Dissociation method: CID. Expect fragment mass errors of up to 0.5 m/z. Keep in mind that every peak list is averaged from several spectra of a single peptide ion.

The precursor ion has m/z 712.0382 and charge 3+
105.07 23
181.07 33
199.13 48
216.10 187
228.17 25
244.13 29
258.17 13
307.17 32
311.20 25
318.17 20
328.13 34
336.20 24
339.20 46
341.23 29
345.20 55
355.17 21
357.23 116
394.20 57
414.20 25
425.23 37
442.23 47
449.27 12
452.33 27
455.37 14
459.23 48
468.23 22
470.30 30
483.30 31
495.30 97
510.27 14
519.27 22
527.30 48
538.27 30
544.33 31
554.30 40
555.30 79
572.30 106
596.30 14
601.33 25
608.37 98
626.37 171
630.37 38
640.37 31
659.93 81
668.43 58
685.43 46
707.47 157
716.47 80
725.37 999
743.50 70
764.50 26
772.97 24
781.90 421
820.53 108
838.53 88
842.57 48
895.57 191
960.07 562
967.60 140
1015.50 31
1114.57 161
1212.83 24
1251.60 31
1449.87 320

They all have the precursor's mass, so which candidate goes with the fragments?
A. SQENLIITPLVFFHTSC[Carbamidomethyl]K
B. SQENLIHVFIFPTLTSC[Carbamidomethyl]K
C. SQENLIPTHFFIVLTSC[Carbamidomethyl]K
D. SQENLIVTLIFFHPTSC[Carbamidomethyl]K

(C)

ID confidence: very strong, 99%
Peak annotations: 307.17 y2; 394.20 y3; 495.30 y4; 608.37 y5; 707.47 y6; 820.53 y7; 967.60 y8; 1114.57 y9; 1251.60 y10; 626.37 y10(2+); 1449.87 y12; 725.37 y12(2+); 781.90 y13(2+); 838.53 y14(2+); 895.57 y15(2+); 960.07 y16(2+); 216.10 b2; 345.20 b3; 459.23 b4; 572.30 b5; 685.43 b6; 716.47 y12-H2O(2+); 772.97 y13-H2O(2+); 199.13 b2-NH3; 328.13 b3-NH3; 442.23 b4-NH3; 554.30 b5-H2O; 555.30 b5-NH3; 544.33 a5